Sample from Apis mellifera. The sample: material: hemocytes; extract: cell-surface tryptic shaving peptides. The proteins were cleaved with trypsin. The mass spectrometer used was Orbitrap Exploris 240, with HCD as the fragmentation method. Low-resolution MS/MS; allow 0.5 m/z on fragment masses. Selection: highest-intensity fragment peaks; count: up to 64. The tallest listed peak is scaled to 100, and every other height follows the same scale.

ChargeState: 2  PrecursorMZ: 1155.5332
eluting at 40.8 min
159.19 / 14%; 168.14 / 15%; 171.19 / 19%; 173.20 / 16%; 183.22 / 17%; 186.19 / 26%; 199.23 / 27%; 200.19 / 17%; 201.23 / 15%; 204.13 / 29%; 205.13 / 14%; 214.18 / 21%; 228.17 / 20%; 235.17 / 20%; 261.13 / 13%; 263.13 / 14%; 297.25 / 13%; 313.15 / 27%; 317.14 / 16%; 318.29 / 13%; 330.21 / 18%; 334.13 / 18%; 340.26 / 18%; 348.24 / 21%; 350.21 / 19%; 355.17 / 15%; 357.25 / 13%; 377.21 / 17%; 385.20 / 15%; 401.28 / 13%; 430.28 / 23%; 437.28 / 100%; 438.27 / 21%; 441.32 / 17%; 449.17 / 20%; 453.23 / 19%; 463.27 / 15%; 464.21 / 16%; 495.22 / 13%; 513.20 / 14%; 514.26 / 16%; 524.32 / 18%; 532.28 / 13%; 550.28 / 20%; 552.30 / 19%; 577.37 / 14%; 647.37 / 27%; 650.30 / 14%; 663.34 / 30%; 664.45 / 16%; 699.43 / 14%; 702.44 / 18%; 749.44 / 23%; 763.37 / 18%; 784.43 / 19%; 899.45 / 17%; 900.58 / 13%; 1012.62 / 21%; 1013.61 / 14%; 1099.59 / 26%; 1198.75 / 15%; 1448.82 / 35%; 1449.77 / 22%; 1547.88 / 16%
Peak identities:
ion	m/z
y3 +TGY	340.26
y4 +P	437.28
y5 +I	550.28
y6 +P	647.37
y7 +H	784.43
y8 +D	899.45
y9 +L	1012.62
y10 +S	1099.59
y11 +V	1198.75
y13 +SY	1448.82
y14 +V	1547.88
b2 +LS	201.23
b4 +ND	430.28
b5 +M(ox)	577.37
b7 +GE	763.37
b2-H2O	183.22
b3-H2O	297.25
a2	173.20
y4 isotope	438.27
y8 isotope	900.58
y9 isotope	1013.61
y13 isotope	1449.77
Peptide: LSNDM(ox)GEVSYVSLDHPIPTGY [very high]
Mods: oxidation on M5
Calculated monoisotopic mass: 2309.0522 Da
Error: -0.1 ppm
Cleavages seen: 14 of 20
Source protein: Hexamerin 70b (Hex70b, Q6J4Q1)
Position in protein: 274-294
Organism: Apis mellifera
Observed mass: 2309.052 Da
Order taken from the database: L1-S2, N3-D4, G6-E7, S9-Y10, T19-Y21